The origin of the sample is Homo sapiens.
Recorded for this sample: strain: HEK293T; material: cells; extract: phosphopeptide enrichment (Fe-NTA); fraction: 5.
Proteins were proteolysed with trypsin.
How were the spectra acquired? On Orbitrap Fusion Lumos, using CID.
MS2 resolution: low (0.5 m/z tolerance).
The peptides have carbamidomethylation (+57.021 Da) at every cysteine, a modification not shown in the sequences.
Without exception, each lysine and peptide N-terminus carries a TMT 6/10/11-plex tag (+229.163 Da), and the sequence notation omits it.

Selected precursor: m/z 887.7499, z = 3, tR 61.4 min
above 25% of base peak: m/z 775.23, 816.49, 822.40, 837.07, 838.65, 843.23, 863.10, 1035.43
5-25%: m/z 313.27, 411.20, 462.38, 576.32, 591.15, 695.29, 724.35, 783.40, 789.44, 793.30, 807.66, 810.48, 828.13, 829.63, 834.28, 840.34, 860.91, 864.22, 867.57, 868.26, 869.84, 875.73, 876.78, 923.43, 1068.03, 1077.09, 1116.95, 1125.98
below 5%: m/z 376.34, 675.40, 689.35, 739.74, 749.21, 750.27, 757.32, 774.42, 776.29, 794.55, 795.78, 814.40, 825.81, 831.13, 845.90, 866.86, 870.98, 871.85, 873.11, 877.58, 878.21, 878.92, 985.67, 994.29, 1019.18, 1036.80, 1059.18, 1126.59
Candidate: T[Phospho]PTTT[Phospho]PPETQQS[Phospho]PHLSLK (0.45); or T[Phospho]PT[Phospho]TTPPETQQS[Phospho]PHLSLK (0.30); or T[Phospho]PTT[Phospho]TPPETQQS[Phospho]PHLSLK (0.15)
Same sequence; the site is what is uncertain.
Protein match: Shugoshin 1 (SGO1, Q5FBB7); Protein positions: 425-442; Species: Homo sapiens
Ions assigned, taking the likeliest candidate:
y1	376.34
b1	411.20
y6(2+)	462.38
y3	576.32
y10-H3PO4(2+)	675.40
y4	689.35
y10(2+)	724.35
b5-H3PO4	793.30
y13-H3PO4(2+) or y12(2+)	837.07
b12-H2O(2+)	860.91
b12(2+) or b13-H3PO4(2+)	869.84
y6	923.43
y17-H3PO4(2+)	1077.09
y17(2+)	1125.98